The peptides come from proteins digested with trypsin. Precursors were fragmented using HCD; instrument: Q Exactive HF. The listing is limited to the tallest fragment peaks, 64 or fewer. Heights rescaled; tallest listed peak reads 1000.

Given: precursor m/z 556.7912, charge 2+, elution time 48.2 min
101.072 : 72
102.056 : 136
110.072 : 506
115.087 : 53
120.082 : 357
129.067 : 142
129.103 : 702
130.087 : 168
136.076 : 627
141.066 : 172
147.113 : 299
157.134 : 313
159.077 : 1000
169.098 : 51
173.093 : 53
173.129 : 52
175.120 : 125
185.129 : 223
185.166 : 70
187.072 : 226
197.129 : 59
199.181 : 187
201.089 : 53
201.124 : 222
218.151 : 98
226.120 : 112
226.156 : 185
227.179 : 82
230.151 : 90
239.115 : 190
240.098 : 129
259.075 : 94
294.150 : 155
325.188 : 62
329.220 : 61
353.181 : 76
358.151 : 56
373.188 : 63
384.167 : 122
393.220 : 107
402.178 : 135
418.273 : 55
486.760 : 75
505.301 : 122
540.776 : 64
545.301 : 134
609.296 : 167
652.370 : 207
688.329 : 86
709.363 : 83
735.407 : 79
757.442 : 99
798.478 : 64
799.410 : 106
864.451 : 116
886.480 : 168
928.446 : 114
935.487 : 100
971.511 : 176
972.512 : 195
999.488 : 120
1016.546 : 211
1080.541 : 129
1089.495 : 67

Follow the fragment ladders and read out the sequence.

The precursor appears at m/z 556.7912 with charge 2+; its neutral mass is 1111.568 Da.

Here is the y series, read from the C-terminus and starting from water plus a proton (19.018):
y1 147.113: +128.095 = K
y2 218.151: +71.038 = A
y 505.301: +287.150 = tentatively M + R, order unknown
y 652.370: +147.069 = F
y 799.410: +147.040 = M(+15.99)
y 928.446: +129.036 = E
y 999.488: +71.042 = A
From the last y ion to the whole peptide (MH+): 113.09 = L/I

From these steps alone: LAEM[+15.9949]F<gap 287.150>AK. I and L are not distinguished.

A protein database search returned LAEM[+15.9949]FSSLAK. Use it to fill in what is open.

287.150: SSL, 287.148 by calculation
The peptide's calculated mass is 1111.558 Da.

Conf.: firm
Identified fragments: Imm-E at 102.056; Imm-F at 120.082; y1-H2O at 129.103; y1-NH3 at 130.087; y1 at 147.113; a2 at 157.134; b2 at 185.129; y2-NH3 at 201.124; y2 at 218.151; y5 at 505.301; y6 at 652.370; y7-CH4SO at 735.407; y7 at 799.410; y8-CH4SO at 864.451; y8 at 928.446; y9-CH4SO at 935.487; y9 at 999.488